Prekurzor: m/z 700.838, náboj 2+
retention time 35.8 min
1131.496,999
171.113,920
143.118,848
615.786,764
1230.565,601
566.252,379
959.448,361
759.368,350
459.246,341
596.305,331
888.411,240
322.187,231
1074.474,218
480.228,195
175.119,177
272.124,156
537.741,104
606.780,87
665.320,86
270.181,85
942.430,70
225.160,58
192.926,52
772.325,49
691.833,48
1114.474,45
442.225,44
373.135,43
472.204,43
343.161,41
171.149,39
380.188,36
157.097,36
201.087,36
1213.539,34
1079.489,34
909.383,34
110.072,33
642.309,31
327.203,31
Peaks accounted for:
- y1, 175.119
- y2, 322.187
- y3, 459.246
- y4, 596.305
- y5, 759.368
- y6, 888.411
- y7, 959.448
- y7²⁺, 480.228
- y8, 1074.474
- y8²⁺, 537.741
- y9, 1131.496
- y9²⁺, 566.252
- y10, 1230.565
- y10²⁺, 615.786
- y11²⁺, 665.320
- b2, 171.113
- b3, 270.181
- b4, 327.203
- b5, 442.225
- b7, 642.309
- b9, 942.430
- b10, 1079.489
- y9-NH3, 1114.474
- y10-NH3, 1213.539
- y10-H2O²⁺, 606.780
- a2, 143.118
- parent-H2O²⁺, 691.833
- int VG, 157.097
- int AQ(deam), 201.087
- int VGD, 272.124
- int VGDA, 343.161
- int GDAQ(deam), 373.135
- imm H, 110.072
Top hit: AVVGDAQ(deam)YHHFR
How sure: near certain
PTMs: deamidation on Q7
Theoretical neutral mass: 1399.6633 Da
Matched intensity: 96%
Source protein: Galectin-7 (LGALS7, P47929)
Precursor neutral mass: 1399.661 Da
Order taken from the database: none

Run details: The biological material was derived from Homo sapiens. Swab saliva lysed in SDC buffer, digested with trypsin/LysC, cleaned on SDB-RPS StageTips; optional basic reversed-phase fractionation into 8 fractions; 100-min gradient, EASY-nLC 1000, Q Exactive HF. Digestion protease: trypsin. The method of fragmentation was HCD.